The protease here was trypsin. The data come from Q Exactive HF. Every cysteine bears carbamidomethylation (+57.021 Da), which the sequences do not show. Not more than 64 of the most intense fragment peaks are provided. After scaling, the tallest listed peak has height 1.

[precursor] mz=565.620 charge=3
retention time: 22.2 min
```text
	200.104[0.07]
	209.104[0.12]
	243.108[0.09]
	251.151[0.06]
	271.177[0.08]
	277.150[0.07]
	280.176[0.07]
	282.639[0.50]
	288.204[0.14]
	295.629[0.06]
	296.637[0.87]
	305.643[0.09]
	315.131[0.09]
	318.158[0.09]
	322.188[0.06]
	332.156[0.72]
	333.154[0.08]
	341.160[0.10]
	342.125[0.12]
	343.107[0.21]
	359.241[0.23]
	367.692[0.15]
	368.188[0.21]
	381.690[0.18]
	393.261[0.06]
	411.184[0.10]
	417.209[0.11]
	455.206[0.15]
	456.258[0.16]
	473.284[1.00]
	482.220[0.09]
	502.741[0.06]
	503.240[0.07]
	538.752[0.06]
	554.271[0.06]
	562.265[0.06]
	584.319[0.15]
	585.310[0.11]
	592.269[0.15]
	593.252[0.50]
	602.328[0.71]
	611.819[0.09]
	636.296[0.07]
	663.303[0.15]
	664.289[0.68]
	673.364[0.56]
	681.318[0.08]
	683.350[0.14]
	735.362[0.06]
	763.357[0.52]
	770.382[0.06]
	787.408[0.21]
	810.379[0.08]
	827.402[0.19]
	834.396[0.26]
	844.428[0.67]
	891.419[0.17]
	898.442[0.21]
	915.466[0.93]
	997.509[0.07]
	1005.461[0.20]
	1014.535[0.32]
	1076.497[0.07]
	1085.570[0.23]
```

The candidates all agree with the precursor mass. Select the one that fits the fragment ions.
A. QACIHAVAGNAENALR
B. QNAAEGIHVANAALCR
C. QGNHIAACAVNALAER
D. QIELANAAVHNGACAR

QACIHAVAGNAENALR, option A.

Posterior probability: 99%
Ions assigned:
- b2, 200.104
- internal-HA, 209.104
- internal-AGN, 243.108
- internal-IH, 251.151
- y2-NH3, 271.177
- y2, 288.204
- b5-H2O++, 296.637
- b5++, 305.643
- internal-NAE, 315.131
- internal-IHA, 322.188
- b6-H2O++, 332.156
- b6++, 341.160
- b3-H2O, 342.125
- b3-NH3, 343.107
- y3, 359.241
- b7-H2O++, 381.690
- internal-CIH, 411.184
- b8-H2O++, 417.209
- b4-H2O, 455.206
- y4-NH3, 456.258
- y4, 473.284
- internal-ACIH, 482.220
- b10-H2O++, 502.741
- b10-H2O++ iso1, 503.240
- b11-NH3++, 538.752
- y5-H2O, 584.319
- b5-H2O, 592.269
- b5-NH3, 593.252
- y5, 602.328
- y12++, 611.819
- b6-H2O, 663.303
- b6-NH3, 664.289
- y6, 673.364
- b6, 681.318
- b7-NH3, 763.357
- y7-NH3, 770.382
- y7, 787.408
- y8-NH3, 827.402
- b8-NH3, 834.396
- y8, 844.428
- b9-NH3, 891.419
- y9-NH3, 898.442
- y9, 915.466
- y10-NH3, 997.509
- b10-NH3, 1005.461
- y10, 1014.535
- b11-NH3, 1076.497
- y11, 1085.570